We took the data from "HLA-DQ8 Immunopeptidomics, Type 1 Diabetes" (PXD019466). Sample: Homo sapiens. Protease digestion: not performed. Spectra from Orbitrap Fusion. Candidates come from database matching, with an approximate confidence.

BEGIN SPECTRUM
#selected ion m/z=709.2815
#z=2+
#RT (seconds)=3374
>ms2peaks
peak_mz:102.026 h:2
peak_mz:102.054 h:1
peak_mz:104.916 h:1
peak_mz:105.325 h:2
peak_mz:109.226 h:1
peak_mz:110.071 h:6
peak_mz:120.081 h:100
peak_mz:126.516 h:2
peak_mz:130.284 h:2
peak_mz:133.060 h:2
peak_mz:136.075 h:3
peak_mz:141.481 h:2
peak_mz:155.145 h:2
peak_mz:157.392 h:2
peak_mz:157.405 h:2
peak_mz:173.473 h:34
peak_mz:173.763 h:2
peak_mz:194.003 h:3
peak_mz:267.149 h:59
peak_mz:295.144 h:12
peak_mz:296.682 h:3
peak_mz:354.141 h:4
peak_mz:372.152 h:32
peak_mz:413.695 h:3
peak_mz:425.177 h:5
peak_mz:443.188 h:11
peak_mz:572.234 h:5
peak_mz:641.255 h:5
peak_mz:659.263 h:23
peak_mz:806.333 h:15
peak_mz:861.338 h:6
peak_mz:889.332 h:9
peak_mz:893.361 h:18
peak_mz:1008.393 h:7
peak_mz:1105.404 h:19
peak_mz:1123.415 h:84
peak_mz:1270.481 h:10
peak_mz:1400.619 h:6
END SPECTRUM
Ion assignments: y3 +HSE (372.152), y4 +A (443.188), y5 +E (572.234), y6 +S (659.263), y7 +F (806.333), y8 +S (893.361), y9 +D (1008.393), y10 +D (1123.415), b2 +FF (295.144), y3-H2O (354.141), y4-H2O (425.177), y6-H2O (641.255), y10-H2O (1105.404), a2 (267.149), immonium E (102.054), immonium H (110.071), immonium F (120.081)
Candidate peptides:
* FFDDSFSEAHSE [99%]
PTMs: none; Formula: C63H80N14O24; Theoretical neutral mass: 1416.5470 Da; Precursor error: +1.0 ppm; Cleavages seen: 8 of 11; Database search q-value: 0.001; Protein: Protein disulfide-isomerase A3 (PDIA3, P30101); Position in protein: 159-170; Measured neutral mass: 1416.548 Da; Order not shown by the fragments: H10-E12